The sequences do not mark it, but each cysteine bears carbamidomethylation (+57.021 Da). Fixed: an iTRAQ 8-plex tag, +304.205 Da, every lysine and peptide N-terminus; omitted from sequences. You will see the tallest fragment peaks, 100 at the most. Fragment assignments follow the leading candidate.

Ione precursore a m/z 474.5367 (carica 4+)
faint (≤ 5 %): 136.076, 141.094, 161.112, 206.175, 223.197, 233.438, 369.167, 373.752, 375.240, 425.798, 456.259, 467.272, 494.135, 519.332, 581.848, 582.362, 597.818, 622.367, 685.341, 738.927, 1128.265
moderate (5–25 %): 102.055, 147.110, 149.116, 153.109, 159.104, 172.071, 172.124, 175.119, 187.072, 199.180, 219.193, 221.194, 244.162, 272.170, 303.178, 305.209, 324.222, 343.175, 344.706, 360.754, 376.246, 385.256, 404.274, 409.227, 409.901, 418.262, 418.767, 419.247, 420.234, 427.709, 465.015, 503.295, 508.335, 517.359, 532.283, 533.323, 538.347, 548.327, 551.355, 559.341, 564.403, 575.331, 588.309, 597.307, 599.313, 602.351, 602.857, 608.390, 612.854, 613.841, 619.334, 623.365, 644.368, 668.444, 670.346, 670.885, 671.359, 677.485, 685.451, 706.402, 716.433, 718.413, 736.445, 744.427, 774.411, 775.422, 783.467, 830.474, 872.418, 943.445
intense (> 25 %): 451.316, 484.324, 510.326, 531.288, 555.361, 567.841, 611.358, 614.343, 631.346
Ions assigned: 175.119: y1+, 272.170: y2+, 385.256: y3+, 484.324: y4+, 555.361: y5+, 668.444: y6+, 783.467: y7+, 608.390: y8++, 420.234: b1+, 533.323: b2+, 614.343: b5++, 670.885: b6++, 706.402: b7++, 548.327: b4-NH3++
Putative IDs:
#1 DLM[Oxidation]KDLAVLPR (confident, 99%)
Chemical formula: C70[13C]14H147N21[15N]2O23S
Theoretical neutral mass: 1894.1171 Da
Error: +0.3 ppm
Matched intensity: 20%
Backbone bonds with an ion: 10 of 10
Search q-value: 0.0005
Source protein: Calmodulin (PHATRDRAFT_30394, B7GAU1)
Species: Phaeodactylum tricornutum
Measured neutral mass: 1894.118 Da
Residues whose order the peaks leave open: none

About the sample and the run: Organism(s): Phaeodactylum tricornutum. Experimental condition: material: cells. Protein digestion was performed with trypsin. Instrument of acquisition: LTQ Orbitrap Velos.